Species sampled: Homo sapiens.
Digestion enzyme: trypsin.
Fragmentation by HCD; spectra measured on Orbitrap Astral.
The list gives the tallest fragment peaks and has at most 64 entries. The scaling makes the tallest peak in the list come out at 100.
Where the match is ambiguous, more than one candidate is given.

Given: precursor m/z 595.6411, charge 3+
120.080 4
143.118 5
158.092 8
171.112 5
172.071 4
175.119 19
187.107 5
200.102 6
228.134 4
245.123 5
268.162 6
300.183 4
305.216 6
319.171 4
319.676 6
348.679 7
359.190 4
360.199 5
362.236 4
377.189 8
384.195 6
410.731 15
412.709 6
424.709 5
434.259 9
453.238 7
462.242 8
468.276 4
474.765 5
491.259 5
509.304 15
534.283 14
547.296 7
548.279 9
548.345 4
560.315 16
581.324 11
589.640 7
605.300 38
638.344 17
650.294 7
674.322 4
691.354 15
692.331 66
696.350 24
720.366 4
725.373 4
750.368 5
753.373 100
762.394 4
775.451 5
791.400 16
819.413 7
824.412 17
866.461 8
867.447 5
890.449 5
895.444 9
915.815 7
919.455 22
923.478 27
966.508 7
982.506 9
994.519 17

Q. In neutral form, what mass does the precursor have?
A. 1783.901 Da. Working: subtract the proton mass 1.00728 from the m/z, then multiply by 3.

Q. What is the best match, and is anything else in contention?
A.
1. [TMTpro]-EFDGIGAVSGGGATSR [99%]

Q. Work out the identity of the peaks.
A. 120.080 immonium F, 143.118 internal-GI-CO, 158.092 y1-NH3+, 171.112 internal-GI, 172.071 internal-GGG, 175.119 y1+, 187.107 internal-VS, 228.134 internal-GIG, 245.123 y2-NH3+, 305.216 intact tag, 434.259 b1+, 491.259 y5+, 548.279 y6+, 581.324 b2+, 589.640 precursor-H2O+++, 605.300 y7+, 674.322 y8-H2O+, 692.331 y8+, 696.350 b3+, 725.373 a4+, 753.373 b4+, 791.400 y9+, 866.461 b5+, 919.455 y11+, 923.478 b6+, 994.519 b7+

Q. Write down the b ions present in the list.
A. b1, b2, b3, b4, b5, b6 and b7.